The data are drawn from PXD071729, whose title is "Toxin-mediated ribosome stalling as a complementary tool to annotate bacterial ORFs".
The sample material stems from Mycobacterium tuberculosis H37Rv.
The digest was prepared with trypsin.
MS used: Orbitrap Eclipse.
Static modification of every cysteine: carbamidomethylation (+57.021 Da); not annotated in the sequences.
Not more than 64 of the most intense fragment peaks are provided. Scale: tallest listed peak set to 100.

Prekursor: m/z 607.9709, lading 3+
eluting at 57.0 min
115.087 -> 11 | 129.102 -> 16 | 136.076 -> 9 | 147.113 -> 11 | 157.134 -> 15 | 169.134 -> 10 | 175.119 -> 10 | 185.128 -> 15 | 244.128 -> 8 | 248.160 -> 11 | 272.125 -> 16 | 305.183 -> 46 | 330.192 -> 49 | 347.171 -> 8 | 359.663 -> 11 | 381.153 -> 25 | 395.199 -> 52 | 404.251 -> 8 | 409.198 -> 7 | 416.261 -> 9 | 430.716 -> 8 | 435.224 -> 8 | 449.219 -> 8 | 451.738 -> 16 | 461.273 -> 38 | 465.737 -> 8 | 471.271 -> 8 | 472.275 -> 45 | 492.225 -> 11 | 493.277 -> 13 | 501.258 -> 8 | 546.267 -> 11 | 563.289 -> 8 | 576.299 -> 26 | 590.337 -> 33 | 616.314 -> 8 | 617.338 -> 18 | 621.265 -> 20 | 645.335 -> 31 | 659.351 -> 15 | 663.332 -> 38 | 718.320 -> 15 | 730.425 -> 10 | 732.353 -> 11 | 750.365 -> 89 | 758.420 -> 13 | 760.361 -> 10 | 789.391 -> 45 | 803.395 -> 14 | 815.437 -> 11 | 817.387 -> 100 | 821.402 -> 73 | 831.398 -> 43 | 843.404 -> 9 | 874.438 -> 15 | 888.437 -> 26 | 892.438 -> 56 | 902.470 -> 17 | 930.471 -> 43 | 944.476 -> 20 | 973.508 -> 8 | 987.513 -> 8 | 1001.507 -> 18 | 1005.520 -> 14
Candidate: GDYREPVLAASSDGVGTK, near certain
Formula: C77H124N22O29 | Precursor mass error: +0.2 ppm | Bond coverage: 14 of 17 | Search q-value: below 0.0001 | Taxon: Mycobacterium tuberculosis | Precursor neutral mass: 1820.891 Da | Residues whose order the peaks leave open: G1-R4
Assigned peaks: y1-H2O+ at 129.102; imm(Y) at 136.076; y1+ at 147.113; int LA-CO at 157.134; int LA at 185.128; y2+ at 248.160; y3+ at 305.183; b6++ at 359.663; y4+ at 404.251; b7++ at 409.198; int YRE at 449.219; y5+ at 461.273; b8++ at 465.737; b4+ at 492.225; b9++ at 501.258; int YREP at 546.267; y6+ at 576.299; b5+ at 621.265; y7+ at 663.332; b6+ at 718.320; y8-H2O+ at 732.353; y8+ at 750.365; a7+ at 789.391; y9-H2O+ at 803.395; b7+ at 817.387; y9+ at 821.402; y10-H2O+ at 874.438; y10+ at 892.438; a8+ at 902.470; b8+ at 930.471; a9+ at 973.508; y11-H2O+ at 987.513; b9+ at 1001.507; y11+ at 1005.520
Probably co-isolated: DGVIGDGADIGAR [z=2] - y1+ at 175.119; b3+ at 272.125; y4+ at 416.261; y7+ at 659.351; y9+ at 831.398; y10+ at 944.476